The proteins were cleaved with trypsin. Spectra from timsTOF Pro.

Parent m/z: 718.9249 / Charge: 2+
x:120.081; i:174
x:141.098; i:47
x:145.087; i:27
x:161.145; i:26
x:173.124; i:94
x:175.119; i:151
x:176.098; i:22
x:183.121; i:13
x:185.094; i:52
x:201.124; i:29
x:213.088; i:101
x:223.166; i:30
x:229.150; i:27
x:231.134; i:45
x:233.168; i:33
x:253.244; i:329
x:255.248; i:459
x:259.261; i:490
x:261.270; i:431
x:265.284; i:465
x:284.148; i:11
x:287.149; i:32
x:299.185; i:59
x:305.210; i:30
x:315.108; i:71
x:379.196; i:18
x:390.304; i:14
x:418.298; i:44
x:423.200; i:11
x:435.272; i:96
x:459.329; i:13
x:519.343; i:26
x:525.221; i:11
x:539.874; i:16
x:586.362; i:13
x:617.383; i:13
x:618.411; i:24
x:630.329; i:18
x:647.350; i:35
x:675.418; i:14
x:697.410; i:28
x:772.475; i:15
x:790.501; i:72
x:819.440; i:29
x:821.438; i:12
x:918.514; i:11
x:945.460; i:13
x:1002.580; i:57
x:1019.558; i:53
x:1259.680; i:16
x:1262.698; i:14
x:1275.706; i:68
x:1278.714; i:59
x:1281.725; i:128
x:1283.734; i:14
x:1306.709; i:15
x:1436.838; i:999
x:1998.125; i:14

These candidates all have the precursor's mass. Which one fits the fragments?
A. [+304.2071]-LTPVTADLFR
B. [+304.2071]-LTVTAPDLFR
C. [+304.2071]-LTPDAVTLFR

B, namely [+304.2071]-LTVTAPDLFR. b and y ions matched: 8 for A, 11 for B and 8 for C.

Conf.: 99%
Ion assignments: {"immonium F": 120.08, "y1": 175.12, "a1": 390.30, "b1": 418.30, "y3": 435.27, "b2": 519.34, "b3": 618.41, "y5-NH3": 630.33, "y5": 647.35, "b5": 790.50, "y7": 819.44, "y8": 918.51, "b7": 1002.58, "y9": 1019.56, "precursor": 1436.84}